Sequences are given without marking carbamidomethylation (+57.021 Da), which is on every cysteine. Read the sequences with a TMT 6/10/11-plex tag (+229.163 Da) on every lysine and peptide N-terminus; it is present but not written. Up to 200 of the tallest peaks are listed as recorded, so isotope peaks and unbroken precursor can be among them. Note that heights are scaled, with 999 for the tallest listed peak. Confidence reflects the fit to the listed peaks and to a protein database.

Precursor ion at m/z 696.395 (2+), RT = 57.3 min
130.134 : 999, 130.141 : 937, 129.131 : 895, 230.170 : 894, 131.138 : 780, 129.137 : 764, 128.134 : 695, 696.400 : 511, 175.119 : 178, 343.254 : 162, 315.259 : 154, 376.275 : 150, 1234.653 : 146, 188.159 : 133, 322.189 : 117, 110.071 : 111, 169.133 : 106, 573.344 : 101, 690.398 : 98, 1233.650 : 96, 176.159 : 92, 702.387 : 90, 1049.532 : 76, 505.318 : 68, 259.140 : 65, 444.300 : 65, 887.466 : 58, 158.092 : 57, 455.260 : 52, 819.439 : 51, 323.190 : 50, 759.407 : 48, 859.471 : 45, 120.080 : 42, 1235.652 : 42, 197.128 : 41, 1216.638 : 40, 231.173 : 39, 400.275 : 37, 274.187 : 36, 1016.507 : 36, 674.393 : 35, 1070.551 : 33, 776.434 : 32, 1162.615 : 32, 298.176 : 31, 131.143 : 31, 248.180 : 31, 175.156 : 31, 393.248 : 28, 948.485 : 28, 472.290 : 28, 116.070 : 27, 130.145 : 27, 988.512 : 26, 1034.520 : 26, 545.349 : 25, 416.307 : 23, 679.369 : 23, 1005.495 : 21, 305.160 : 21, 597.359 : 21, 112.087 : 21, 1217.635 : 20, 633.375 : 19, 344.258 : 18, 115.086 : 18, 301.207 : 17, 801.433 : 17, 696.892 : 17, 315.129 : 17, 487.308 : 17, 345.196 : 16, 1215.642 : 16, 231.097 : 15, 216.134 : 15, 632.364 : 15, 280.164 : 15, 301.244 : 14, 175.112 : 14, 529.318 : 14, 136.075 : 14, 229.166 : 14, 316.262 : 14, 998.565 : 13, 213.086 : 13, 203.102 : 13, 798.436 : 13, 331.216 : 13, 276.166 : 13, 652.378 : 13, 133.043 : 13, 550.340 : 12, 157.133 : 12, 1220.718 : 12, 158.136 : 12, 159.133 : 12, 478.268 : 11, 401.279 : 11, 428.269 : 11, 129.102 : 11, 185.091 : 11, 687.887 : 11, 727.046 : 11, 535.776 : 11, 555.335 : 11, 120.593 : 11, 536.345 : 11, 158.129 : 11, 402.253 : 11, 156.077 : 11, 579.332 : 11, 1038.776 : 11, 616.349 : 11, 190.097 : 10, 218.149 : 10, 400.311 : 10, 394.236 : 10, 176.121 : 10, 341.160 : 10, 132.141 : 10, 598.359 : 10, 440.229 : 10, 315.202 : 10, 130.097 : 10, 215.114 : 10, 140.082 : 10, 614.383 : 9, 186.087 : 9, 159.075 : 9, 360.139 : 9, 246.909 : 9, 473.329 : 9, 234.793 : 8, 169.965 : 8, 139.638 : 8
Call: LTEEGQEK (confident, 99%)
Modified residues: only the fixed ones | Elemental formula: C54[13C]8H104N12[15N]2O21 | Bonds covered: 7 of 7 | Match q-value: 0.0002 | Protein: Nuclear speckle splicing regulatory protein 1 (NSRP1, Q9H0G5) | Protein's organism: Homo sapiens | Neutral mass: 1390.775 Da | Order not shown by the fragments: none
Peak identities: 376.275 y(1), 505.318 y(2), 633.375 y(3), 690.398 y(4), 819.439 y(5), 948.485 y(6), 1049.532 y(7), 343.254 b(1), 444.300 b(2), 573.344 b(3), 702.387 b(4), 759.407 b(5), 887.466 b(6), 1016.507 b(7), 487.308 y(2)-H2O, 616.349 y(3)-NH3, 801.433 y(5)-H2O, 555.335 b(3)-H2O, 315.259 a(1), 416.307 a(2), 545.349 a(3), 674.393 a(4), 859.471 a(6), 988.512 a(7), 315.129 int. EGQ, 360.139 int. TEE, 230.170 intact tag, 128.134 tag reporter, 129.131 tag reporter, 129.137 tag reporter, 130.134 tag reporter, 130.141 tag reporter, 130.145 tag reporter, 131.138 tag reporter, 131.143 tag reporter, 132.141 tag reporter isotope, 231.173 intact tag isotope, 316.262 a(1) isotope, 344.258 b(1) isotope

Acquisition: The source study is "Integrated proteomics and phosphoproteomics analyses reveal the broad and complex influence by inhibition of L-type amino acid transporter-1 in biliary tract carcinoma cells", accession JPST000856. The sample was sourced from Homo sapiens. The protease here was trypsin. These spectra were measured on Q Exactive.